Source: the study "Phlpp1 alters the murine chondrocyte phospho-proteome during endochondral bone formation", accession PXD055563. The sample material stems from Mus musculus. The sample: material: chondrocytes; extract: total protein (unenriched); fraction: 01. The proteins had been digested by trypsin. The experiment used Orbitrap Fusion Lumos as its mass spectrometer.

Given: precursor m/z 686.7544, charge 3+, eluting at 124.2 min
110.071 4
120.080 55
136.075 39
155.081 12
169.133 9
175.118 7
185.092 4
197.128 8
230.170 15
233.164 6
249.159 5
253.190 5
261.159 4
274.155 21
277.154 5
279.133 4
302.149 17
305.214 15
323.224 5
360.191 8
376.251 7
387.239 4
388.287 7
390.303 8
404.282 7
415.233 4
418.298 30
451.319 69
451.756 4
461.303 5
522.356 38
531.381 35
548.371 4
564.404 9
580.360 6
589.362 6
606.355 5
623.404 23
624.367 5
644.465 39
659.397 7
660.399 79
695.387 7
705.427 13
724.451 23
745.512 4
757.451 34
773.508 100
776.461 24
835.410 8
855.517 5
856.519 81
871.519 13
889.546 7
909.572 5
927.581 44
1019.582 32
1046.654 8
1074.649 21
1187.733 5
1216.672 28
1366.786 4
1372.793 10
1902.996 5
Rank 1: [TMTpro]-ILIEPGFLFTTAK[TMTpro] (confidence 0.99)
Modifications: a TMTpro tag on the N-terminus and a TMTpro tag on K13; Calculated monoisotopic mass: 2057.2422 Da; Precursor error: -0.4 ppm; Explained intensity: 51%; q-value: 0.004; From protein: Microtubule cross-linking factor 2 (Mtcl2, E1U8D0); Organism: Mus musculus
Matched peaks: imm F (120.080), internal PG (155.081), internal FL-CO (233.164), internal FL (261.159), internal PGF (302.149), whole tag (305.214), a1 (390.303), internal PGFL (415.233), b1 (418.298), y1 (451.319), y2 (522.356), b2 (531.381), y3 (623.404), b3 (644.465), y4 (724.451), a4 (745.512), b4 (773.508), y5 (871.519), b6-H2O (909.572), b6 (927.581), a7 (1046.654), b7 (1074.649), b8 (1187.733)